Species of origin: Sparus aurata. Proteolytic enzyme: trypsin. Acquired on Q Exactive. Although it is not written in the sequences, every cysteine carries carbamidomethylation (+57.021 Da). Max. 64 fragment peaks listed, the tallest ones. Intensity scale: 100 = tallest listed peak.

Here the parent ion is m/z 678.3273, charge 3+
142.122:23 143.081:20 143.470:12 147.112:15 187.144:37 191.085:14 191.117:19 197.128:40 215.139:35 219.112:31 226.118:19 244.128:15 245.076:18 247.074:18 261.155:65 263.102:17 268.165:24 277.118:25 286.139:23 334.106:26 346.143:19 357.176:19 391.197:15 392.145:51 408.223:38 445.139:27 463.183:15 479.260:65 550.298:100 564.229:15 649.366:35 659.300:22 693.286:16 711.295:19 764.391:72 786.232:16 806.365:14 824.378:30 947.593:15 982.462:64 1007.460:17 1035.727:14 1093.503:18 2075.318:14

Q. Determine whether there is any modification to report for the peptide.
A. No, none.

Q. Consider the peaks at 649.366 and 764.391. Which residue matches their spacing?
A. Observed 115.025, residue mass 115.027, matched to aspartate (D).

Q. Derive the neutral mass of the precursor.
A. Neutral mass = 3 × (m/z − 1.00728) = 2031.960 Da.

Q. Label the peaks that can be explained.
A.
143.08 AA internal
147.11 y1
187.14 a2
191.12 AF-28 internal
197.13 b2-18
215.14 b2
219.11 AF internal
244.13 y2-17
245.08 ED internal
247.07 MD internal
261.16 y2
263.10 DF internal
268.17 b3-18
277.12 FE internal
286.14 DVA internal
334.11 SMD internal
346.14 MDV internal
357.18 DVAA internal
391.20 y3-17
392.15 FED internal
408.22 y3
463.18 AFED internal
479.26 y4
550.30 y5
649.37 y6
659.30 b6-18
764.39 y7
806.37 b7-18
824.38 b7
982.46 y9
1093.50 y10-17

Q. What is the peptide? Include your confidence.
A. ITAFEDFVQSMDVAAFNK, probability 0.99

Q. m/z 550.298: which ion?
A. The annotation at m/z 550.298 is y5, which stands for the last 5 residues (AAFNK), charge 1+.